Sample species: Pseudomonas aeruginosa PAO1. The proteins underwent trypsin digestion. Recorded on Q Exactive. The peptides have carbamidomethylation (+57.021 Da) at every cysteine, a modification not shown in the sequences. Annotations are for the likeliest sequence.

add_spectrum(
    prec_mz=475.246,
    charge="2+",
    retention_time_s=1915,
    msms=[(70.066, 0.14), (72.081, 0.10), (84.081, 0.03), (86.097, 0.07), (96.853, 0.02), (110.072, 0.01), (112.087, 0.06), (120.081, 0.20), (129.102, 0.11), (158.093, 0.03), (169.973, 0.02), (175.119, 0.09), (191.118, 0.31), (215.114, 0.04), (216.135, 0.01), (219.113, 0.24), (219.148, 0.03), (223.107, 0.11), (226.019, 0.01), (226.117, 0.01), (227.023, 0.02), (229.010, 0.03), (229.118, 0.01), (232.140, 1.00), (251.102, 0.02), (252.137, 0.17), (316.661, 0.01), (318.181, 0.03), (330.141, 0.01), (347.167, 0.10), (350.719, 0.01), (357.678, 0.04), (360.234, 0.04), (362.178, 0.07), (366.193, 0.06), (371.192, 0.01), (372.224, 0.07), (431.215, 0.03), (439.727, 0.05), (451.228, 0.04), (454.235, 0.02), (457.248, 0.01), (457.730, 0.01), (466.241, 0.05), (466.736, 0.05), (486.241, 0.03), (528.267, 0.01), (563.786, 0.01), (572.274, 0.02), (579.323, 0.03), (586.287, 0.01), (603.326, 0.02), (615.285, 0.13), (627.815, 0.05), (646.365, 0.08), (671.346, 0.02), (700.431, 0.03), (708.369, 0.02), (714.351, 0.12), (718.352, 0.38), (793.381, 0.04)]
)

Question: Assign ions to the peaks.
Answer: 175.119 -> y1 +R, 232.140 -> y2 +G, 347.167 -> y3 +D, 252.137 -> y4 2+ +R, 316.661 -> y5 2+ +E, 366.193 -> y6 2+ +V, 439.727 -> y7 2+ +F, 219.113 -> b2 +AF, 318.181 -> b3 +V, 603.326 -> b5 +ER, 718.352 -> b6 +D, 158.093 -> y1-NH3, 215.114 -> y2-NH3, 330.141 -> y3-NH3, 486.241 -> y4-NH3, 615.285 -> y5-NH3, 714.351 -> y6-NH3, 357.678 -> y6-NH3 2+, 431.215 -> y7-NH3 2+, 191.118 -> a2, 466.241 -> p-H2O 2+, 466.736 -> p-NH3 2+, 229.118 -> internal VE, 72.081 -> Imm-V, 112.087 -> Imm-R-NH3, 120.081 -> Imm-F

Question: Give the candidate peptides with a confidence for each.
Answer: AFVERDGR
Probability correct: 0.99

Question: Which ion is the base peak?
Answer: The identity of the m/z 232.140 peak is y2: the last 2 residues (GR), charge 1+.

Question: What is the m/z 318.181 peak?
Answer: The peak at m/z 318.181 is the ion b3, which here means the first 3 residues (AFV), charge 1+.